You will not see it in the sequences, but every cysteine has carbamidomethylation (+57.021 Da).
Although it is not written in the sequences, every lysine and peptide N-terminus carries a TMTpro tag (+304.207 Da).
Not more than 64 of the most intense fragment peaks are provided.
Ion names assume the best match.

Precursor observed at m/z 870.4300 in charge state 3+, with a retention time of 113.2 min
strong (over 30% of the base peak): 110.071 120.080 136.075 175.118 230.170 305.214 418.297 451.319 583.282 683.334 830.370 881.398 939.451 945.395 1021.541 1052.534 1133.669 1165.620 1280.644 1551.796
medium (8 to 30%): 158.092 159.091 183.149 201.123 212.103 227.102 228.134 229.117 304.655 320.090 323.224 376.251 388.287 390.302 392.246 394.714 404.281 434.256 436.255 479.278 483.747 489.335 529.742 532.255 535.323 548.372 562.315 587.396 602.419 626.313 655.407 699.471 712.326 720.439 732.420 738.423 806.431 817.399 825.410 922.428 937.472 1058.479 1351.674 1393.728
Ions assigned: {"120.080": "immonium F", "158.092": "y1-NH3", "175.118": "y1", "201.123": "int IS", "228.134": "int IN", "229.117": "int DI", "305.214": "whole tag", "320.090": "int GM(+15.99)D", "392.246": "b1", "479.278": "b2", "562.315": "b3-CH4SO", "583.282": "y5", "626.313": "b3", "683.334": "b4", "712.326": "y6", "825.410": "y7", "830.370": "b5", "881.398": "b6-CH4SO", "922.428": "y8-NH3", "939.451": "y8", "945.395": "b6", "1052.534": "y9", "1058.479": "b7", "1165.620": "y10", "1280.644": "y11", "1393.728": "y12", "1551.796": "y14"}
Hits: {"SSM(+15.99)GM(+15.99)DISAIDLINIESFSSR": "99%"}
Modified residues: oxidation on M3 and oxidation on M5 | Molecular formula: C103[13C]7H182N26[15N]2O40S2 | Precursor error: -0.1 ppm | Matched intensity: 52% | Observed mass: 2608.268 Da

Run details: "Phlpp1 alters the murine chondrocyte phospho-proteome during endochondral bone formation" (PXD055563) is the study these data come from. Source organism: Mus musculus. Enzyme: trypsin. The mass spectrometer used for acquisition was Orbitrap Fusion Lumos.